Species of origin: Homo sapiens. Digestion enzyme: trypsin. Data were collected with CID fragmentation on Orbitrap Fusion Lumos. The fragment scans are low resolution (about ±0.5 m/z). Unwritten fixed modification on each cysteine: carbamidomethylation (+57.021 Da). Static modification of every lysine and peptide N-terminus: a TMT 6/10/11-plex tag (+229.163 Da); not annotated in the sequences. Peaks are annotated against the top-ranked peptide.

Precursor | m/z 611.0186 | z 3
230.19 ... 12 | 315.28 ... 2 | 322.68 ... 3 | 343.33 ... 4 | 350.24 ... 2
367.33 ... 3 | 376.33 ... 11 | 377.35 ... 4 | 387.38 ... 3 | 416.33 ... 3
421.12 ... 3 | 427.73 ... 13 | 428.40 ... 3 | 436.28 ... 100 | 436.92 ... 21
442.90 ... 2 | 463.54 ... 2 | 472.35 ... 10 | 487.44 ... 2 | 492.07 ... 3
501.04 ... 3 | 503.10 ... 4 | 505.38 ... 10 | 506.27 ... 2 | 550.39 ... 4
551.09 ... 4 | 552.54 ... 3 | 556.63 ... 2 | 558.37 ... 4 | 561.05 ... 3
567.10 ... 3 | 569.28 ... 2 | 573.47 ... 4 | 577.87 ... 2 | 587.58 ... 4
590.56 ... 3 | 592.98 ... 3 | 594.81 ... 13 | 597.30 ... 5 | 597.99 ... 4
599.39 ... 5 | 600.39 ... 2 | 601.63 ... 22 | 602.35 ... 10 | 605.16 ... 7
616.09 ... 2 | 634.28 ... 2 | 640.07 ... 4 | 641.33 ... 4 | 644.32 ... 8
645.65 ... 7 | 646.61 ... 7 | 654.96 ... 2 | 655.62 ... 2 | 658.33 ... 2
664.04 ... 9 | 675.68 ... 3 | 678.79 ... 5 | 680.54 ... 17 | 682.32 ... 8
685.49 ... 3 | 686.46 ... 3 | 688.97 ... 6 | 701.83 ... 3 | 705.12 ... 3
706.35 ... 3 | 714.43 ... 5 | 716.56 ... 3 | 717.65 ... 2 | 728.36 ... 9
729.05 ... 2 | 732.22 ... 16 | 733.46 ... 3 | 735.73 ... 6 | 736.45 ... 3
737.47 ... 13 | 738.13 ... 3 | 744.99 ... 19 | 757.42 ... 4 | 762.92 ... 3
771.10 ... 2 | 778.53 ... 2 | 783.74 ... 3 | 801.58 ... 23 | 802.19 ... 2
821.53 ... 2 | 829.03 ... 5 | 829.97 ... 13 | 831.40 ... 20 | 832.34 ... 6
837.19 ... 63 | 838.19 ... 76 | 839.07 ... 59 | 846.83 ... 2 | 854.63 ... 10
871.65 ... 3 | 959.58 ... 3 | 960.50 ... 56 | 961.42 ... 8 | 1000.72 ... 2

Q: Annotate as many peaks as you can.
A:
ion	m/z
y1 +K	376.33
y2 +E	505.38
y5 +PLR	871.65
y5++	436.28
y6 +E	1000.72
y9++ +EMV	680.54
y10++ +E	744.99
b1 +I	343.33
b2 +E	472.35
b5 +EMV	831.40
b6 +E	960.50
b9++ +PLR	664.04
b10++ +E	728.36
b4-H2O	714.43
a1	315.28
y2 isotope	506.27
b5 isotope	832.34
b6 isotope	961.42

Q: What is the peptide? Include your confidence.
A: IEEMVEPLREK (confidence 0.99)

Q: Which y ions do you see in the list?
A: y1, y2, y5, y6, y9 and y10.

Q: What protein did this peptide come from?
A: UDP-glucuronic acid decarboxylase 1 (UXS1, Q8NBZ7), residues 55 to 65.